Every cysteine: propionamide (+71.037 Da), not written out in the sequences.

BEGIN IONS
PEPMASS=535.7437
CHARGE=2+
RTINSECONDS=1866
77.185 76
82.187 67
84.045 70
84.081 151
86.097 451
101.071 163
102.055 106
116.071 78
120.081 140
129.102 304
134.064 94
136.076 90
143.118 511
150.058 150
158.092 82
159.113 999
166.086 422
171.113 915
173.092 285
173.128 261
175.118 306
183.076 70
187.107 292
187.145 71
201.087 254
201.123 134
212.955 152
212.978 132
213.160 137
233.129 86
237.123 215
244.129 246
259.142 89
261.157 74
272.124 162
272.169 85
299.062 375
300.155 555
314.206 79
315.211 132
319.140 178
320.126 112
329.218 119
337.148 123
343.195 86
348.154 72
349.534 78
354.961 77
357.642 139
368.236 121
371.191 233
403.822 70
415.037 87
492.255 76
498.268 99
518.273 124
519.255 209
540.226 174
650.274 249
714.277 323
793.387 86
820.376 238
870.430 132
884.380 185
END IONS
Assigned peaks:
* 86.097 = imm L/I
* 158.092 = y1-NH3
* 159.113 = a2
* 175.118 = y1
* 187.107 = b2
* 244.129 = b3
* 357.642 = y5²⁺
* 540.226 = y4
* 650.274 = y5-CH4SO
* 714.277 = y5
* 820.376 = y7-CH4SO
* 884.380 = y7
Best hit: SVGICSM[Oxidation]MR, probability 50% or SVGICSMM[Oxidation]R, probability 45%
Same sequence; the site is what is uncertain.
Neutral mass: 1069.473 Da

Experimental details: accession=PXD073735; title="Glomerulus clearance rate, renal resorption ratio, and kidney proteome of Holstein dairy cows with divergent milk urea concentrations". The sample derives from Bos taurus. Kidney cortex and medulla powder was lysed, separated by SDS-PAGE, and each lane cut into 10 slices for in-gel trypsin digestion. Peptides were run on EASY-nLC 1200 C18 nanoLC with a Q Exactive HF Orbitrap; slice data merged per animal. Protein cleavage by trypsin. Data acquired on Q Exactive HF.